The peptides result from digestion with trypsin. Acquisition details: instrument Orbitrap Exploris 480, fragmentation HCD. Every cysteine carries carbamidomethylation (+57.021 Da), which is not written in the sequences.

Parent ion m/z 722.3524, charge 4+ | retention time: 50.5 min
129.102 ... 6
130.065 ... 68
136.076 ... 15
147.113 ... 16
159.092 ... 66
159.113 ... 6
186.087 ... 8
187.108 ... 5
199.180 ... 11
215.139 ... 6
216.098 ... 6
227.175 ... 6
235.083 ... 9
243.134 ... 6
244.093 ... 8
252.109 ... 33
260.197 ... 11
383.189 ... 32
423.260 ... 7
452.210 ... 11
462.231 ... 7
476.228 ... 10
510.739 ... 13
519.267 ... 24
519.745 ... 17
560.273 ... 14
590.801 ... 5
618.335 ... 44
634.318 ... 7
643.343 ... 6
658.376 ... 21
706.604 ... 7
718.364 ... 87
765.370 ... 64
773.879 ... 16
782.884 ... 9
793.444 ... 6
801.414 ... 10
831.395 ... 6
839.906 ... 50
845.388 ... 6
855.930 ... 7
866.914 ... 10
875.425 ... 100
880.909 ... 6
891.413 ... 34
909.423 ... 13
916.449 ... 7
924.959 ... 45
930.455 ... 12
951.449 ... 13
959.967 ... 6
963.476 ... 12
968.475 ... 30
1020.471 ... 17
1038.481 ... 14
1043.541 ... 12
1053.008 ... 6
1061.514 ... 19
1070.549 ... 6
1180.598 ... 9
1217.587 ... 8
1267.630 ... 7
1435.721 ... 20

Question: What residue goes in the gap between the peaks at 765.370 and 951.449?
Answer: Gap: 186.079 | Match: tryptophan (W) | Residue mass: 186.079

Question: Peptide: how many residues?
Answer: 26 residues.

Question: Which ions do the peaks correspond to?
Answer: 129.102 = y1-H2O | 136.076 = imm Y | 147.113 = y1 | 159.092 = imm W | 159.113 = SV-CO internal | 186.087 = AN internal | 187.108 = SV internal | 215.139 = LE-CO internal | 216.098 = SAG internal | 235.083 = b2-NH3 | 243.134 = LE internal | 244.093 = NE internal | 252.109 = b2 | 260.197 = y2 | 383.189 = b7 2+ | 423.260 = y3 | 476.228 = b8 2+ | 510.739 = b9-H2O 2+ | 519.267 = b5 | 519.745 = b9 2+ | 560.273 = y15 3+ | 590.801 = y10 2+ | 618.335 = b6 | 634.318 = y11 2+ | 643.343 = y5 | 718.364 = y13 2+ | 765.370 = b7 | 773.879 = y14-H2O 2+ | 782.884 = y14 2+ | 801.414 = y7 | 831.395 = y15-NH3 2+ | 839.906 = y15 2+ | 845.388 = b16-NH3 2+ | 866.914 = y16-NH3 2+ | 875.425 = y16 2+ | 916.449 = y17-NH3 2+ | 924.959 = y17 2+ | 930.455 = y8 | 951.449 = b8 | 959.967 = y18-NH3 2+ | 968.475 = y18 2+ | 1020.471 = b9-H2O | 1038.481 = b9 | 1043.541 = y9 | 1053.008 = y19-NH3 2+ | 1061.514 = y19 2+ | 1180.598 = y10 | 1267.630 = y11 | 1435.721 = y13

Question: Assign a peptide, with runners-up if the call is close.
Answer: NHPAVVM(ox)WSVANEPASHLESAGYYLK
Assignment confidence: 0.99

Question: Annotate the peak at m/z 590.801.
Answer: The peak at m/z 590.801 is the ion y10 2+, which here means the last 10 residues (HLESAGYYLK), charge 2+.

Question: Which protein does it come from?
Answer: Beta-glucuronidase (GUSB, P08236), residues 439 to 464.

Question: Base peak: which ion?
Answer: The signal at m/z 875.425 is annotated y16 2+: the last 16 residues (ANEPASHLESAGYYLK), charge 2+.